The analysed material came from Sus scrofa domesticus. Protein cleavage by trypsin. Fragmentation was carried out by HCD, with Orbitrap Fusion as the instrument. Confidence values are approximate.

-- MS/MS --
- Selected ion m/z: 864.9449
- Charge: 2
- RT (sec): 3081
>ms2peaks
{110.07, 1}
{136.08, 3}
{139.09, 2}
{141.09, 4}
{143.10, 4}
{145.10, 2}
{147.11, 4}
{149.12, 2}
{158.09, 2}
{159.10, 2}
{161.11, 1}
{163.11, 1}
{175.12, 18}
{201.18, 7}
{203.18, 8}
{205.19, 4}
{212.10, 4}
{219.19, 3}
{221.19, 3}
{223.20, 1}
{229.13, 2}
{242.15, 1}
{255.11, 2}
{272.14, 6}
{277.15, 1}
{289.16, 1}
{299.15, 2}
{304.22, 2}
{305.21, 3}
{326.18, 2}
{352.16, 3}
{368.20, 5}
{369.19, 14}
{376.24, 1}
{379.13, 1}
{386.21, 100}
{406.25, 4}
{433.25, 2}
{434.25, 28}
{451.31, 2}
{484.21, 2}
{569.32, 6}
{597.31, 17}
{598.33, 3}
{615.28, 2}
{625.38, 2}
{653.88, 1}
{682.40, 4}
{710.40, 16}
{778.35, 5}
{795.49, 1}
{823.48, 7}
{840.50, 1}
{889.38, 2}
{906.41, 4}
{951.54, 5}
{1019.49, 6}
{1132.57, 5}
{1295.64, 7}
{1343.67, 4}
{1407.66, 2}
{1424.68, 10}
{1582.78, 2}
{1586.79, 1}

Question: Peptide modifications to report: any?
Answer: Yes. Modification(s): an iTRAQ 8-plex tag on the N-terminus.

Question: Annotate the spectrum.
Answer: 136.08 immonium Y; 158.09 y1-NH3; 175.12 y1; 212.10 internal PN; 242.15 internal LQ; 272.14 y2-NH3; 277.15 internal YL; 289.16 y2; 368.20 y3-H2O; 369.19 y3-NH3; 386.21 y3; 406.25 a1; 434.25 b1; 484.21 y4-NH3; 569.32 a2; 597.31 b2; 615.28 y5; 682.40 a3; 710.40 b3; 778.35 y6; 795.49 a4; 823.48 b4; 889.38 y7-NH3; 906.41 y7; 951.54 b5; 1019.49 y8; 1132.57 y9; 1295.64 y10; 1343.67 b8

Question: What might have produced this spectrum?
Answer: (+304.21)-EYLLQYNDPNR
Match probability: 99%